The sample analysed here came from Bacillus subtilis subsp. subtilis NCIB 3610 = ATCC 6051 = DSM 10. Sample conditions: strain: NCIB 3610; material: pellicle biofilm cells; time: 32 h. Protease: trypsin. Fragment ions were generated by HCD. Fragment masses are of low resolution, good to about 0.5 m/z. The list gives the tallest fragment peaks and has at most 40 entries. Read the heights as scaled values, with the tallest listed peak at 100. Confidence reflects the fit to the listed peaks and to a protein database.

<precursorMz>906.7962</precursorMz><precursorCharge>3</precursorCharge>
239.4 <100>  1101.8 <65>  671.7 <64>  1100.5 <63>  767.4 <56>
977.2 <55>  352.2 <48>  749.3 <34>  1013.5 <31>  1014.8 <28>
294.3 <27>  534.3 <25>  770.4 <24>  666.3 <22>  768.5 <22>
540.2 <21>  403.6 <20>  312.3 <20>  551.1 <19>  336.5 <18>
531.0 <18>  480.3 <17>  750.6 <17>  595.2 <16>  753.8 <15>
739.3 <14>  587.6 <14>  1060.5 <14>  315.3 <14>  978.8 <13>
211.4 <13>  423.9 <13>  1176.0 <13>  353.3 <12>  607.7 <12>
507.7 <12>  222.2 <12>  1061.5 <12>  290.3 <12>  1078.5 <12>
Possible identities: {"THLQDATPLTLGQEISGWVHMLDR": 0.99}
Theoretical neutral mass: 2717.3595 Da | Precursor mass error: +2.7 ppm | Backbone bonds with an ion: 13 of 23 | Protein match: Fumarate hydratase class II (fumC, P07343) | Position in protein: 185-208 | Observed mass: 2717.367 Da | Order not shown by the fragments: T1-L3, P8-T10, L11-Q13, G17-W18, V19-H20, M21-L22, D23-R24
Identified fragments:
ion	m/z
y2	290.3
b3	352.2
b3 M+1	353.3
b4	480.3
y4	534.3
b5	595.2
b6	666.3
y11++	671.7
b7-H2O	749.3
b14++	753.8
b7	767.4
b7 M+1	768.5
y6	770.4
y8	1013.5
b10-H2O	1060.5
b10	1078.5
y9	1100.5